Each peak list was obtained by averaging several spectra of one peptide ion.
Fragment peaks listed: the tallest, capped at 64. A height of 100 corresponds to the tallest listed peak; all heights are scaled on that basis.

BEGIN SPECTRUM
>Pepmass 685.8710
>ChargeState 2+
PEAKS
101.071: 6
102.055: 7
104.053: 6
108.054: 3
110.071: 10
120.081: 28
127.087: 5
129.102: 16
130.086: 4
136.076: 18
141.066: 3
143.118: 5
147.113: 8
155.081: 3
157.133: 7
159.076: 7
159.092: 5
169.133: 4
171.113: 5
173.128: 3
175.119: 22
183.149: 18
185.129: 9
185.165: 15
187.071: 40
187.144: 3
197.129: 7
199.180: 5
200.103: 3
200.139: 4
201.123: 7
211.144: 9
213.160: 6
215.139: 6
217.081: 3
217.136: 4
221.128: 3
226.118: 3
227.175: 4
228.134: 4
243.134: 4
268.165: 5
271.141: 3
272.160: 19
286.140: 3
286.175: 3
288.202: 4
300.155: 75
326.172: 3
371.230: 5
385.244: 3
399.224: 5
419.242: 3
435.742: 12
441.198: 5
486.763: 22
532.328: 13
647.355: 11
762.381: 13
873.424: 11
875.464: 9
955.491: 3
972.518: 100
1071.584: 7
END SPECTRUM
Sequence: GEIVPLDDIMLR [near certain, 99%]
Modifications: none; Elemental formula: C60H103N15O19S; Calculated mass: 1369.7275 Da; Share of listed intensity explained: 67%; Organism: Escherichia coli; Order not shown by the fragments: G1-E2
Fragment matches: imm E 102.055; imm M 104.053; a2 159.076; int. VP-CO 169.133; y1 175.119; int. PL-CO 183.149; int. IV-CO 185.165; b2 187.071; int. VP 197.129; int. PL 211.144; int. IV 213.160; int. EI-CO 215.139; int. EI 243.134; a3 272.160; y2 288.202; b3 300.155; int. PLD 326.172; a4 371.230; b4 399.224; y3 419.242; int. PLDD 441.198; y8²⁺ 486.763; y4 532.328; y5 647.355; y6 762.381; y7 875.464; y8-NH3 955.491; y8 972.518; y9 1071.584

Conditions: The biological material was derived from Escherichia coli. Dissociation method: HCD.